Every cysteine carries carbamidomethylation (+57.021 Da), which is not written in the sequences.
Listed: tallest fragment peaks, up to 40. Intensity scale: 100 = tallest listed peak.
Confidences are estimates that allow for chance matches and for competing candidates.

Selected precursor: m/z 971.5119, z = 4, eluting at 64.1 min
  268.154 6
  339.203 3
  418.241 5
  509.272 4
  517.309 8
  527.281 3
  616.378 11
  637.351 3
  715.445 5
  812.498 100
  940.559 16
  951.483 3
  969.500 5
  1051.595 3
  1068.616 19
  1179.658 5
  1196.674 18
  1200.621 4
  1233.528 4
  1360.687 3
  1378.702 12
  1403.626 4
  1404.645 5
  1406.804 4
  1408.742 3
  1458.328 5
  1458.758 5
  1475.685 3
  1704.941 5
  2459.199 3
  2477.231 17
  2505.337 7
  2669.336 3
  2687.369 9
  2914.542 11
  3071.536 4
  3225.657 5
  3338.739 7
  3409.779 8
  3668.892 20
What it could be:
1) LTASTALSSHPPNTPGLEEFKPSNPLQQQPVVVTAAR (90%)
Mods: none | Calculated mass: 3882.0276 Da | Intensity explained: 89% | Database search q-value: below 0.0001 | Protein: SEC7 domain-containing protein (SMACR_09048, A0A8S8ZE57) | Organism: Sordaria macrospora | Neutral mass: 3882.018 Da
Peak annotations:
812.498,y8
3668.892,y35
1068.616,y10
1196.674,y11
2477.231,b24
940.559,y9
1378.702,b14
2914.542,y27
616.378,y6
2687.369,b26
3409.779,y32
517.309,y5
3338.739,y31
2505.337,y23
1704.941,y16
1179.658,y11-NH3
3225.657,y30
969.500,b10
418.241,y4
715.445,y7
1406.804,y13
3071.536,b29
509.272,internal PSNPL
527.281,b6-H2O
951.483,b10-H2O
1360.687,b14-H2O
2459.199,b24-H2O
339.203,internal PLQ
2669.336,b26-H2O
1051.595,y10-NH3

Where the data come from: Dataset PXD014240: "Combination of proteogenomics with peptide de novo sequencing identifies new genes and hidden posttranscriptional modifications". The biological material was derived from Sordaria macrospora. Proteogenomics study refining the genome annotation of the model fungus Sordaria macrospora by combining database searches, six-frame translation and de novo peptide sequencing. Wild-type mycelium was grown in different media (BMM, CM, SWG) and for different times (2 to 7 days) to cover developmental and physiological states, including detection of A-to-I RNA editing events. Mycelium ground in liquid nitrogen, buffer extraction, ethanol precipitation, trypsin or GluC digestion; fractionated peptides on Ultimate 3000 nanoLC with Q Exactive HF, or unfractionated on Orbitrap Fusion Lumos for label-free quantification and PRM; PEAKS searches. Digested with trypsin.